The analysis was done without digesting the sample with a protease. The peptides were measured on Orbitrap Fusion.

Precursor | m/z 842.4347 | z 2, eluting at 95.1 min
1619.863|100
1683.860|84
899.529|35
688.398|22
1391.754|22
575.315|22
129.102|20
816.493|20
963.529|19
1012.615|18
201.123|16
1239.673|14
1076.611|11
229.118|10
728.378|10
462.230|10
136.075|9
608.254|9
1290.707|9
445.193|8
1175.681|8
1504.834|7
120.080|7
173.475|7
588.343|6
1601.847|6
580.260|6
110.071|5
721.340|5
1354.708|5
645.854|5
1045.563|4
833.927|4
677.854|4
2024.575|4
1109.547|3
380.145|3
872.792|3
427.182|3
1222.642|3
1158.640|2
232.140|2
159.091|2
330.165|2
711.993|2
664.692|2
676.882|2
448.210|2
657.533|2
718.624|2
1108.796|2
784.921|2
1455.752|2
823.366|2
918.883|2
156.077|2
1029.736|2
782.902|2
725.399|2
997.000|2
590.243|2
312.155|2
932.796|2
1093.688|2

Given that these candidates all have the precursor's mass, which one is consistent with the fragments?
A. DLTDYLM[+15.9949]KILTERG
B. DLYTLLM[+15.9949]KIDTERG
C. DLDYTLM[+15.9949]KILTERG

(A)
Matched b and y ion counts: 20 for A, 7 for B and 15 for C.

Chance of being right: 99%
Peak annotations: 232.140 y2+, 462.230 y4+, 575.315 y5+, 688.398 y6+, 816.493 y7+, 963.529 y8+, 1076.611 y9+, 1239.673 y10+, 1354.708 y11+, 677.854 y11++, 1455.752 y12+, 728.378 y12++, 784.921 y13++, 229.118 b2+, 330.165 b3+, 445.193 b4+, 608.254 b5+, 721.340 b6+, 1109.547 b9+, 1222.642 b10+, 899.529 y8-CH4SO+, 1012.615 y9-CH4SO+, 1175.681 y10-CH4SO+, 1290.707 y11-CH4SO+, 645.854 y11-CH4SO++, 1391.754 y12-CH4SO+, 1504.834 y13-CH4SO+, 312.155 b3-H2O+, 427.182 b4-H2O+, 590.243 b5-H2O+, 1045.563 b9-CH4SO+, 1158.640 b10-CH4SO+, 201.123 a2+, 580.260 a5+, 833.927 parent-NH3++, 1683.860 parent+, 380.145 internal TDY, 136.075 immonium Y